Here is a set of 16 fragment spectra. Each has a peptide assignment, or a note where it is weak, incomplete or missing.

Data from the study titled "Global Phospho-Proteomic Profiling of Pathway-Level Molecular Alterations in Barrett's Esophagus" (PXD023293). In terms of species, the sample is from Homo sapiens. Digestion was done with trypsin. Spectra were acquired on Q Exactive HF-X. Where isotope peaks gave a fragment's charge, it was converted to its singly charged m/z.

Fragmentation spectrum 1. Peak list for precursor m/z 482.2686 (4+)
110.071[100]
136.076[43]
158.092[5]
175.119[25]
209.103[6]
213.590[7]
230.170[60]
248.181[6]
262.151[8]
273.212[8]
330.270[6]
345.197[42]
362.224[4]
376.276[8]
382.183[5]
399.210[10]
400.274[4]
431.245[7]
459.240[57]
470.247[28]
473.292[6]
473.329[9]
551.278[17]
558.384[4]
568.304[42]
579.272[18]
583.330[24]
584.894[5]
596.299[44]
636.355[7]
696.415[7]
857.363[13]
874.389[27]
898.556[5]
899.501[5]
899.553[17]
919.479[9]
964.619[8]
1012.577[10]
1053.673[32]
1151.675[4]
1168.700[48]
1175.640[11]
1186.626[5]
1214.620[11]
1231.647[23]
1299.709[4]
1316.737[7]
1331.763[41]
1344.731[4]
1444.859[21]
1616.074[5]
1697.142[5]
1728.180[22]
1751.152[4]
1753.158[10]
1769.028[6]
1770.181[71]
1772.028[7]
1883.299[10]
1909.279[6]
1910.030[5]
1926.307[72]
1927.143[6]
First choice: (+229.16)-NNHYDK(+229.16)ILAHSR (high, 90%)
Mods: a TMT 6/10/11-plex tag on the N-terminus and a TMT 6/10/11-plex tag on K6
Chemical formula: C79[13C]8H138N24[15N]2O23
Organism: Homo sapiens
Identified fragments: 110.07 -> H immonium, 136.08 -> Y immonium, 158.09 -> y1-17, 175.12 -> y1, 230.17 -> whole tag, 262.15 -> y2, 382.18 -> y3-17, 399.21 -> y3, 470.25 -> y4, 583.33 -> y5, 636.36 -> internal YDK(+229.16), 696.42 -> y6, 1053.67 -> y7, 1151.68 -> y8-17, 1168.70 -> y8, 1331.76 -> y9

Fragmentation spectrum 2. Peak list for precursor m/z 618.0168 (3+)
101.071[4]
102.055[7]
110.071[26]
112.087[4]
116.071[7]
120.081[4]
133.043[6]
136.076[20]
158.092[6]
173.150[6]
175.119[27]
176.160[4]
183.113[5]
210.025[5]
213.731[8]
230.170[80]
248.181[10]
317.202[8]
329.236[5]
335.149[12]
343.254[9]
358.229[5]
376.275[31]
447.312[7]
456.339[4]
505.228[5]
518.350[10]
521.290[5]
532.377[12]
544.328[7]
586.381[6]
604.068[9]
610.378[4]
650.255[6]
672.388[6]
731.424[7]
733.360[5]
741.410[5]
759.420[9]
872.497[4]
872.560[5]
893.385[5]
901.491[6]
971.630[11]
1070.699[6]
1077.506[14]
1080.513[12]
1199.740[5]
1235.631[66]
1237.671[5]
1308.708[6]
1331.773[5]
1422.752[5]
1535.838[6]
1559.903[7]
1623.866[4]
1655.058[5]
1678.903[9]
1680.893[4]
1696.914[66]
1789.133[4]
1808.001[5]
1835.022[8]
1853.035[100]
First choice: (+229.16)-SLNAGSLTMSEK(+229.16)R (high, 90%)
Mods: a TMT 6/10/11-plex tag on the N-terminus and a TMT 6/10/11-plex tag on K12
Chemical formula: C72[13C]8H140N20[15N]2O25S
Organism: Homo sapiens
Identified fragments: 102.06 -> E immonium, 112.09 -> R-17 immonium, 158.09 -> y1-17, 175.12 -> y1, 230.17 -> whole tag, 317.20 -> b1, 532.38 -> y2, 544.33 -> b3, 672.39 -> b5, 731.42 -> y4-17, 741.41 -> b6-18, 759.42 -> b6, 872.50 -> b7, 1237.67 -> y9, 1308.71 -> y10, 1422.75 -> y11, 1535.84 -> y12

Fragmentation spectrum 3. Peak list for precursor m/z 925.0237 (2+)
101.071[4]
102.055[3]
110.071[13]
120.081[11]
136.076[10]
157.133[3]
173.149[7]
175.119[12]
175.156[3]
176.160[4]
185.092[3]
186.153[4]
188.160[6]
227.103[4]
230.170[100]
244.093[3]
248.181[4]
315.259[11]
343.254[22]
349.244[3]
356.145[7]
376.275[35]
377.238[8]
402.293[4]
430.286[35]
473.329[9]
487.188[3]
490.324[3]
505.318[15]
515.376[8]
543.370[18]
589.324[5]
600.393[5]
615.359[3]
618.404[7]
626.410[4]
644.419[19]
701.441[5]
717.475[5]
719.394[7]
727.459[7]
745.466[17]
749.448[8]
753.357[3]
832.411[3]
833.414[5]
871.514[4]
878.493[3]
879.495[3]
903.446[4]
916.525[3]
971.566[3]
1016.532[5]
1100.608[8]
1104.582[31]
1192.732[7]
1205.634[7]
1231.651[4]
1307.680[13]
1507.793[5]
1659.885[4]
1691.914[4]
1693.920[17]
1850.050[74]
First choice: (+229.16)-LSITTPEEMIEK(+229.16) (very high, 99%)
Mods: a TMT 6/10/11-plex tag on the N-terminus and a TMT 6/10/11-plex tag on K12
Chemical formula: C76[13C]8H143N15[15N]2O26S
Organism: Homo sapiens
Identified fragments: 102.06 -> E immonium, 227.10 -> internal PE, 230.17 -> whole tag, 315.26 -> a1, 343.25 -> b1, 356.15 -> internal PEE, 376.28 -> y1, 402.29 -> a2, 430.29 -> b2, 487.19 -> internal PEEM, 505.32 -> y2, 515.38 -> a3, 543.37 -> b3, 600.39 -> y3-18, 618.40 -> y3, 626.41 -> b4-18, 644.42 -> b4, 717.48 -> a5, 727.46 -> b5-18, 745.47 -> b5, 749.45 -> y4, 878.49 -> y5, 916.53 -> p-17^2, 971.57 -> b7, 1100.61 -> b8, 1104.58 -> y7, 1205.63 -> y8, 1231.65 -> b9

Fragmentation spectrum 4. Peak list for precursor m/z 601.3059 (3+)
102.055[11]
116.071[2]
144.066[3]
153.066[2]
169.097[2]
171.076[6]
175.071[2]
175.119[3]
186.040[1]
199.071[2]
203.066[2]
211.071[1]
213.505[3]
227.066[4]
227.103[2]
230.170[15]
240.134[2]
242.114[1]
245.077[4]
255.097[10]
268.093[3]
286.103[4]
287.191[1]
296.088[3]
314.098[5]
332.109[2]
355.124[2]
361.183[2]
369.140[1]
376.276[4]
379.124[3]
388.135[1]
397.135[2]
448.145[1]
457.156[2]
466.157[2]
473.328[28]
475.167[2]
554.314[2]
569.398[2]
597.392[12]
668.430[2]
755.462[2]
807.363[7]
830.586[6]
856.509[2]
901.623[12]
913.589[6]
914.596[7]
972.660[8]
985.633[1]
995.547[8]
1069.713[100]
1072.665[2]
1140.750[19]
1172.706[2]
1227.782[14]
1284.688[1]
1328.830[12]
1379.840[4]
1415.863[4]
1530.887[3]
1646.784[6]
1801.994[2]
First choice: (+229.16)-GPP(+15.99)GLRGDP(+15.99)GFEGER (very low, 35%)
Identified fragments: 102.06 -> E immonium, 175.12 -> y1, 230.17 -> whole tag, 287.19 -> b1, 361.18 -> y3, 554.31 -> b4, 807.36 -> y7, 995.55 -> b8

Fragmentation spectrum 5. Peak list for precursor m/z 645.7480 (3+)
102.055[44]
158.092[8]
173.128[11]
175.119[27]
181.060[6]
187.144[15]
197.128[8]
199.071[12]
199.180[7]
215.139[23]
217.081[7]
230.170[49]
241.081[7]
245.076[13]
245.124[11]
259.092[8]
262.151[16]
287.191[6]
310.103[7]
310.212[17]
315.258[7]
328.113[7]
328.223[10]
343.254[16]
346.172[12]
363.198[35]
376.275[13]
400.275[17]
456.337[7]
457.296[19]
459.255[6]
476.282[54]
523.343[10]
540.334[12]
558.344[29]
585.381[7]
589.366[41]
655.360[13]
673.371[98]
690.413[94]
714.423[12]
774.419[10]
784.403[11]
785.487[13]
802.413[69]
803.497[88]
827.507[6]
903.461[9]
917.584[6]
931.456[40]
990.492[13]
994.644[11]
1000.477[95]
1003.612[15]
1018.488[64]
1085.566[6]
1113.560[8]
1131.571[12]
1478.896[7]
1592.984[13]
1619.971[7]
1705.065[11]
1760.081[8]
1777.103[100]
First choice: (+229.16)-LLEELLNK(+229.16)FK(+229.16) isolated at M+1 (high, 90%)
Mods: a TMT 6/10/11-plex tag on the N-terminus, a TMT 6/10/11-plex tag on K8 and a TMT 6/10/11-plex tag on K10
Chemical formula: C83[13C]12H159N16[15N]3O22
Organism: Homo sapiens
Identified fragments: 102.06 -> E immonium, 230.17 -> whole tag, 315.26 -> a1, 343.25 -> b1, 376.28 -> y1, 456.34 -> b2, 523.34 -> y2, 585.38 -> b3, 714.42 -> b4, 827.51 -> b5, 994.64 -> y4, 1478.90 -> y8

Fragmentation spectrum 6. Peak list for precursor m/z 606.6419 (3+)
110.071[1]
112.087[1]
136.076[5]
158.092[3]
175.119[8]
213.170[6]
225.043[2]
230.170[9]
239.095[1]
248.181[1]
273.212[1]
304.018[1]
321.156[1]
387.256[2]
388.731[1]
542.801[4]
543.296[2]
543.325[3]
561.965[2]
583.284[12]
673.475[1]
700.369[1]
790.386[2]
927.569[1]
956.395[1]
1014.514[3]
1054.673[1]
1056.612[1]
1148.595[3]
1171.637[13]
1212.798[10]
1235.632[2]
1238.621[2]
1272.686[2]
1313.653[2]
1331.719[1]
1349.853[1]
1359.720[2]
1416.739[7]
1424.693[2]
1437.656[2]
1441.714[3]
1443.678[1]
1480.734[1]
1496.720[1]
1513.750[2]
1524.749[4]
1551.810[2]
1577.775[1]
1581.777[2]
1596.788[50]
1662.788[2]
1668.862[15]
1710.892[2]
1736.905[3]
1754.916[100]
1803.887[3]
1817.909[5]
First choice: (+229.16)-M(+15.99)QK(+229.16)EEDTSGYR (high, 90%)
Mods: a TMT 6/10/11-plex tag on the N-terminus, oxidation on M1 and a TMT 6/10/11-plex tag on K3
Chemical formula: C70[13C]8H126N18[15N]2O27S
Organism: Homo sapiens
Identified fragments: 112.09 -> R-17 immonium, 136.08 -> Y immonium, 158.09 -> y1-17, 175.12 -> y1, 230.17 -> whole tag, 321.16 -> y2-17, 583.28 -> y5, 927.57 -> b4-64, 956.40 -> y8, 1056.61 -> b5-64, 1171.64 -> b6-64, 1235.63 -> b6, 1272.69 -> b7-64, 1313.65 -> y9, 1359.72 -> b8-64, 1416.74 -> b9-64, 1424.69 -> y10-17, 1441.71 -> y10, 1480.73 -> b9, 1817.91 -> p

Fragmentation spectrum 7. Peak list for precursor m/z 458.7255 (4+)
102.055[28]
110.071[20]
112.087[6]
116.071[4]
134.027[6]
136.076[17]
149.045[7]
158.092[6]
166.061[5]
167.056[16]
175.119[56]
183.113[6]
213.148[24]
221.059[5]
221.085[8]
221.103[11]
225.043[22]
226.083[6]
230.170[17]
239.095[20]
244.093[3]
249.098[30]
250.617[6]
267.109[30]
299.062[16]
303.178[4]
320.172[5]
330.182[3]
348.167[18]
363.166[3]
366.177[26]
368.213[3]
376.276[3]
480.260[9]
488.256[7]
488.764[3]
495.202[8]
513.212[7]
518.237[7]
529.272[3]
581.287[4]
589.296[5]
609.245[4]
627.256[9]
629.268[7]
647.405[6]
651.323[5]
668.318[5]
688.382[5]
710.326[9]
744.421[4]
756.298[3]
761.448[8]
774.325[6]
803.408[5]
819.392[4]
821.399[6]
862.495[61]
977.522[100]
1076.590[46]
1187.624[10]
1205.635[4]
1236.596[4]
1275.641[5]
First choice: EHVM(+15.99)NEVDTNK(+229.16)DR (very high, 99%)
Mods: oxidation on M4 and a TMT 6/10/11-plex tag on K11
Chemical formula: C71[13C]4H123N22[15N]O28S
Organism: Homo sapiens
Identified fragments: 102.06 -> a1, 110.07 -> H immonium, 112.09 -> R-17 immonium, 158.09 -> y1-17, 175.12 -> y1, 226.08 -> internal NE-18, 230.17 -> whole tag, 244.09 -> internal NE, 249.10 -> b2-18, 267.11 -> b2, 348.17 -> b3-18, 366.18 -> b3, 480.26 -> y6-18^2, 495.20 -> b4-18, 513.21 -> b4, 609.25 -> b5-18, 627.26 -> b5, 647.41 -> y3, 688.38 -> internal DTNK(+229.16), 744.42 -> y4-17, 756.30 -> b6, 761.45 -> y4, 862.50 -> y5, 977.52 -> y6, 1076.59 -> y7, 1187.62 -> y8-18, 1205.64 -> y8

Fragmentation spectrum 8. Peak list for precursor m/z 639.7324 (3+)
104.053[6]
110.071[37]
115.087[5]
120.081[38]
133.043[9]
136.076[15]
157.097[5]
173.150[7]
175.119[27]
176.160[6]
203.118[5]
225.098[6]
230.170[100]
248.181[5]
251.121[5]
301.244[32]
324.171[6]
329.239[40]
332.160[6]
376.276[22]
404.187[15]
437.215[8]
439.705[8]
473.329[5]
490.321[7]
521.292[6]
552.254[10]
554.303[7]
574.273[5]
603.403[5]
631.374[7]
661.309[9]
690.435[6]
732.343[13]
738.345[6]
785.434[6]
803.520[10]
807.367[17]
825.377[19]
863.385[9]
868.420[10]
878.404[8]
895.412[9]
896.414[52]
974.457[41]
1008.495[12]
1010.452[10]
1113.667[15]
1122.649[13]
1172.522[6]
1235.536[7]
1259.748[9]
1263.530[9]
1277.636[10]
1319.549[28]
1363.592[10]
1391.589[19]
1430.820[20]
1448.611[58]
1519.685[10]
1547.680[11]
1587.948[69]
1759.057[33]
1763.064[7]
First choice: (+229.16)-VPNTK(+229.16)DLSLNK(+229.16) isolated at M+1 (very high, 99%)
Mods: a TMT 6/10/11-plex tag on the N-terminus, a TMT 6/10/11-plex tag on K5 and a TMT 6/10/11-plex tag on K11
Chemical formula: C77[13C]12H153N18[15N]3O24
Organism: Homo sapiens
Identified fragments: 230.17 -> whole tag, 301.24 -> a1, 329.24 -> b1, 376.28 -> y1, 490.32 -> y2, 603.40 -> y3, 690.44 -> y4, 803.52 -> y5, 1113.67 -> b6, 1587.95 -> y10

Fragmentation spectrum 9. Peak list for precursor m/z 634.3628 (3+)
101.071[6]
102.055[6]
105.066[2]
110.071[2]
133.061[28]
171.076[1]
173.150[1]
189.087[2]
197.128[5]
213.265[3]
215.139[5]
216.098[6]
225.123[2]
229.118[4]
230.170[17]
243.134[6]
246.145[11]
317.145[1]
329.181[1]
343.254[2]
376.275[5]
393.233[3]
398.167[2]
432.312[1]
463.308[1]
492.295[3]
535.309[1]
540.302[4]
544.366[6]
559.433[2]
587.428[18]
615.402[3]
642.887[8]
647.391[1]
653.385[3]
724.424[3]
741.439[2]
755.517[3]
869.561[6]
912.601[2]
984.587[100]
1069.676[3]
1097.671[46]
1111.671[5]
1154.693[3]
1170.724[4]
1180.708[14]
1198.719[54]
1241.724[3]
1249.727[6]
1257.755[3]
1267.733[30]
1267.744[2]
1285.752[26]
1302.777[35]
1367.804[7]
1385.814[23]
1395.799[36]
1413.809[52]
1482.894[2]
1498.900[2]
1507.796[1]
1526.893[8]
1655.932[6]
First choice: (+229.16)-K(+229.16)PANDITSQLEIN (very high, 99%)
Mods: a TMT 6/10/11-plex tag on the N-terminus and a TMT 6/10/11-plex tag on K1
Chemical formula: C77[13C]8H143N19[15N]2O27
Identified fragments: 101.07 -> Q immonium, 102.06 -> E immonium, 133.06 -> y1, 171.08 -> internal TS-18, 189.09 -> internal TS, 197.13 -> internal IT-18, 215.14 -> internal IT, 216.10 -> internal SQ, 225.12 -> internal LE-18, 229.12 -> y2-17, 230.17 -> whole tag, 243.13 -> internal LE, 246.15 -> y2, 317.15 -> internal TSQ, 329.18 -> internal SQL, 398.17 -> internal PAND, 559.43 -> a1, 587.43 -> b1, 755.52 -> b3, 869.56 -> b4, 984.59 -> b5, 1069.68 -> a6, 1097.67 -> b6, 1170.72 -> a7, 1180.71 -> b7-18, 1198.72 -> b7, 1257.76 -> a8, 1267.74 -> b8-18, 1285.75 -> b8, 1385.81 -> a9, 1395.80 -> b9-18, 1413.81 -> b9, 1498.90 -> a10, 1526.89 -> b10, 1655.93 -> b11

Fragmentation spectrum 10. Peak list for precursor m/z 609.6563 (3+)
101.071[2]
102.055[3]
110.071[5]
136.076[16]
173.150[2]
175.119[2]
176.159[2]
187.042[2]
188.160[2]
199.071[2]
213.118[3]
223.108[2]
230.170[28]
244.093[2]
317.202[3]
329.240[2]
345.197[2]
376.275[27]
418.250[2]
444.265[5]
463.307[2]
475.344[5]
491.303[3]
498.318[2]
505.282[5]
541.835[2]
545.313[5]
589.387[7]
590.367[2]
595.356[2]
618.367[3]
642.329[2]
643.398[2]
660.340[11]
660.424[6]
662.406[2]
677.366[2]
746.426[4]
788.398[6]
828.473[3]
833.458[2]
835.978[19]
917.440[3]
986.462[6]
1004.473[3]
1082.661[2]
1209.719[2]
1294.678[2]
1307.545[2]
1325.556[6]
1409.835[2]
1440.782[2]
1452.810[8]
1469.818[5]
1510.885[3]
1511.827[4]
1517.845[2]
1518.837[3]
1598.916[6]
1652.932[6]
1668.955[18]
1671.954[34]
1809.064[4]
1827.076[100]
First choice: (+229.16)-DVTDQESYANVK(+229.16) (very high, 99%)
Mods: a TMT 6/10/11-plex tag on the N-terminus and a TMT 6/10/11-plex tag on K12
Chemical formula: C73[13C]8H129N17[15N]2O28
Identified fragments: 101.07 -> Q immonium, 102.06 -> E immonium, 136.08 -> Y immonium, 230.17 -> whole tag, 317.20 -> a1, 345.20 -> b1, 376.28 -> y1, 444.27 -> b2, 475.34 -> y2, 545.31 -> b3, 589.39 -> y3, 642.33 -> b4-18, 643.40 -> y4-17, 660.34 -> b4, 660.42 -> y4, 788.40 -> b5, 917.44 -> b6, 986.46 -> b7-18, 1004.47 -> b7

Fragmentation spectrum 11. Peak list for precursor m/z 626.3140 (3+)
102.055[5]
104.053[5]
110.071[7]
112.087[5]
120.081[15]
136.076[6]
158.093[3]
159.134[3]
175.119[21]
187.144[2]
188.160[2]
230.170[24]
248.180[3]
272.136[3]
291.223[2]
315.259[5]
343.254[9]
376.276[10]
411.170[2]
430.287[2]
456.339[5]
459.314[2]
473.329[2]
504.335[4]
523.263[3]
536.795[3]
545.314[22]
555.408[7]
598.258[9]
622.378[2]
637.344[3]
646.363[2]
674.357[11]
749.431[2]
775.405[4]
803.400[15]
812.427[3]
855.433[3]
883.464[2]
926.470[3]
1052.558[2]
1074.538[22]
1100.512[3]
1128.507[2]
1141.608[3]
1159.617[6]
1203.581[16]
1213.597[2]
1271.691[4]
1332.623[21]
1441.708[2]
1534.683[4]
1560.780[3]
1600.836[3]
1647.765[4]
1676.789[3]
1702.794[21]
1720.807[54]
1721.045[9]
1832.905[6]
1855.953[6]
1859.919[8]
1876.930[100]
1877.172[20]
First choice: (+229.16)-LSDEEMATILSFNR + a sodium ion in place of a proton (+21.982 Da) (site open) (high, 90%)
Identified fragments: 102.06 -> E immonium, 104.05 -> M immonium, 112.09 -> R-17 immonium, 120.08 -> F immonium, 158.09 -> y1-17, 175.12 -> y1, 230.17 -> whole tag, 272.14 -> y2-17, 315.26 -> a1, 343.25 -> b1, 430.29 -> b2, 523.26 -> y4, 545.31 -> b3, 646.36 -> a4, 674.36 -> b4, 749.43 -> y6, 1052.56 -> y9, 1100.51 -> a8, 1128.51 -> b8, 1203.58 -> y10, 1332.62 -> y11, 1441.71 -> b11, 1534.68 -> y13, 1876.93 -> p

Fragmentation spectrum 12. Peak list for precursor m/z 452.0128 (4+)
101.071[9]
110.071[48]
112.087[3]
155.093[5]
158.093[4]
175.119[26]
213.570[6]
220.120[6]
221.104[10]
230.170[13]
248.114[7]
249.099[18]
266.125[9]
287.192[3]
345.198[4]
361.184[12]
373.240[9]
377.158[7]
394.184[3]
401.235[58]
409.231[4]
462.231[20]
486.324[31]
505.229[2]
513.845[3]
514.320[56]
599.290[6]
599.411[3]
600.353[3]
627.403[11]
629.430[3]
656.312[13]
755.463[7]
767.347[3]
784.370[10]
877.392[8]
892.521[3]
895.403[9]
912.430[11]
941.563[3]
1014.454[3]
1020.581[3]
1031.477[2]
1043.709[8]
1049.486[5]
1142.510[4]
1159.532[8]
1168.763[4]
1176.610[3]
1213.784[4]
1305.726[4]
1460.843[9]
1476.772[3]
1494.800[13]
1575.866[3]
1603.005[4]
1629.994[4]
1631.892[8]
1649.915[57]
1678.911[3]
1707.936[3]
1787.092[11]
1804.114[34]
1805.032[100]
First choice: (+229.16)-DC(+57.02)QEGK(+229.16)PK(+229.16)R (moderate, 70%)
Identified fragments: 101.07 -> Q immonium, 112.09 -> R-17 immonium, 158.09 -> y1-17, 175.12 -> y1, 230.17 -> whole tag, 345.20 -> b1, 505.23 -> b2, 513.85 -> y5-17^2, 629.43 -> y3, 1043.71 -> y5, 1176.61 -> b6, 1460.84 -> y8, 1805.03 -> p

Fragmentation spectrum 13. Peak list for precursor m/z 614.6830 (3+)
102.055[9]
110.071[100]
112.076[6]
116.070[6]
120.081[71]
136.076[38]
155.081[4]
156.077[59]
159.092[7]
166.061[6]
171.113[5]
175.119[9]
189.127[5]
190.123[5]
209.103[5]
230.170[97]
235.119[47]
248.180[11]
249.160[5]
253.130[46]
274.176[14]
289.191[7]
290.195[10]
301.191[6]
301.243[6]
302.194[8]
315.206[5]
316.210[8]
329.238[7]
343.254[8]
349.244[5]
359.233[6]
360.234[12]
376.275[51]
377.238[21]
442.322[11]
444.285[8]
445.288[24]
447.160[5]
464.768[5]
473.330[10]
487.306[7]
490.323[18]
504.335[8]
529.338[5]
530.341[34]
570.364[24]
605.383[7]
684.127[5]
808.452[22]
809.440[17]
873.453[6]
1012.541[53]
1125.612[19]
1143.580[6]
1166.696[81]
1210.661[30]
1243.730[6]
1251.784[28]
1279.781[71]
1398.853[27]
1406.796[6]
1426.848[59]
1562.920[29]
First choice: (+229.16)-FIFGDK(+229.16)IFYPH (very high, 99%)
Mods: a TMT 6/10/11-plex tag on the N-terminus and a TMT 6/10/11-plex tag on K6
Chemical formula: C87[13C]8H134N16[15N]2O19
Organism: Homo sapiens
Identified fragments: 110.07 -> H immonium, 120.08 -> F immonium, 136.08 -> Y immonium, 156.08 -> y1, 230.17 -> whole tag, 235.12 -> y2-18, 253.13 -> y2, 349.24 -> a1, 377.24 -> b1, 490.32 -> b2, 809.44 -> b5, 1166.70 -> b6, 1251.78 -> a7, 1279.78 -> b7, 1398.85 -> a8, 1426.85 -> b8

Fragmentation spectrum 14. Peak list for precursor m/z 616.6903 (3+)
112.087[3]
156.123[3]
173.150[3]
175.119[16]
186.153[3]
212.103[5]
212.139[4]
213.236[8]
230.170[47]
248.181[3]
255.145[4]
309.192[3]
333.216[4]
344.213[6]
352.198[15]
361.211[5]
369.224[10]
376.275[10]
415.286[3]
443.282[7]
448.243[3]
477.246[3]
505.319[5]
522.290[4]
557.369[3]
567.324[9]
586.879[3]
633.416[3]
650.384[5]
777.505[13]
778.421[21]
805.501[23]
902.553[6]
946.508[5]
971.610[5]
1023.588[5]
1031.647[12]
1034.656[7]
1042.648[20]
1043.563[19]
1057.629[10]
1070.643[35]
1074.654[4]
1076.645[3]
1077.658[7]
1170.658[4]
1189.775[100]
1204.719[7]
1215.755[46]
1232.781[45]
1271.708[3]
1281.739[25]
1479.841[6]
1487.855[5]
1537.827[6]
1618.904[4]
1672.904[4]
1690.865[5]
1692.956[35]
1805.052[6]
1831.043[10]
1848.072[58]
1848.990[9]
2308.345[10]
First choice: (+229.16)-MSK(+229.16)PPAPNPTPPR (very high, 99%)
Mods: a TMT 6/10/11-plex tag on the N-terminus and a TMT 6/10/11-plex tag on K3
Chemical formula: C77[13C]8H140N20[15N]2O21S
Organism: Homo sapiens
Identified fragments: 112.09 -> R-17 immonium, 175.12 -> y1, 230.17 -> whole tag, 255.15 -> y2-17, 333.22 -> a1, 352.20 -> y3-17, 361.21 -> b1, 369.22 -> y3, 448.24 -> b2, 477.25 -> internal PPAPN, 522.29 -> y10^2, 567.32 -> y5, 777.51 -> a3, 778.42 -> y7, 805.50 -> b3, 902.55 -> b4, 946.51 -> y9, 1042.65 -> a6, 1043.56 -> y10, 1070.64 -> b6, 1281.74 -> b8, 1479.84 -> b10, 1487.86 -> y12

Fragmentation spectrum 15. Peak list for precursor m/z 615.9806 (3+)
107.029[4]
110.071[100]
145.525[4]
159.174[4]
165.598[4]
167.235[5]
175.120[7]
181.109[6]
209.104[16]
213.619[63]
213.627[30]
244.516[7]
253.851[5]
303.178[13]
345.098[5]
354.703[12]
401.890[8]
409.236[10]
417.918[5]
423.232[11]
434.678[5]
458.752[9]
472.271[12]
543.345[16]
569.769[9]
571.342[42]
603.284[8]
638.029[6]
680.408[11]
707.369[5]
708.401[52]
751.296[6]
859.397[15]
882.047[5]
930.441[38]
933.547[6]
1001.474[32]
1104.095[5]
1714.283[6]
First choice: (+229.16)-GQGVHHAAGQAGNEAGR (very high, 99%)
Mods: a TMT 6/10/11-plex tag on the N-terminus
Chemical formula: C72[13C]4H121N28[15N]O25
Organism: Homo sapiens
Identified fragments: 110.07 -> H immonium, 175.12 -> y1, 181.11 -> internal HA-28, 209.10 -> internal HA, 303.18 -> y3, 354.70 -> b5^2, 423.23 -> b6^2, 458.75 -> b7^2, 472.27 -> b3, 543.35 -> a4, 569.77 -> y12^2, 571.34 -> b4, 603.28 -> y6, 680.41 -> a5, 708.40 -> b5, 859.40 -> y9, 930.44 -> y10, 1001.47 -> y11

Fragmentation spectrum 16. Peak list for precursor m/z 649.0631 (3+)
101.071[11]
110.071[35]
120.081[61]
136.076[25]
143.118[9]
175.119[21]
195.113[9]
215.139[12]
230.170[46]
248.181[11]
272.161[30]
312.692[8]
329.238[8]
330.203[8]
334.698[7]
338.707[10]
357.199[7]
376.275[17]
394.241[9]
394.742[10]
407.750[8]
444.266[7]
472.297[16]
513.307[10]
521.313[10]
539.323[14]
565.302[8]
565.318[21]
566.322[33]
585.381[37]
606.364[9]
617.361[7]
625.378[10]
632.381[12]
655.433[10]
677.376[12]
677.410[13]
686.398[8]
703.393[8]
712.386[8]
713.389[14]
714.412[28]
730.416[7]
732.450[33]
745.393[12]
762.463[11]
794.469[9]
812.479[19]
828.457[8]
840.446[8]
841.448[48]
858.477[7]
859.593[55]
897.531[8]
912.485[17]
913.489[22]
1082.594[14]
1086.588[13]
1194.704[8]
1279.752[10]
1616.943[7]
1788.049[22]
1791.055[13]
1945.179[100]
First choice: (+229.16)-VDEATIIDILTK(+229.16)R (moderate, 70%)
Identified fragments: 175.12 -> y1, 230.17 -> whole tag, 329.24 -> b1, 444.27 -> b2, 745.39 -> b5, 858.48 -> b6, 859.59 -> y5, 1086.59 -> b8, 1616.94 -> y12, 1945.18 -> p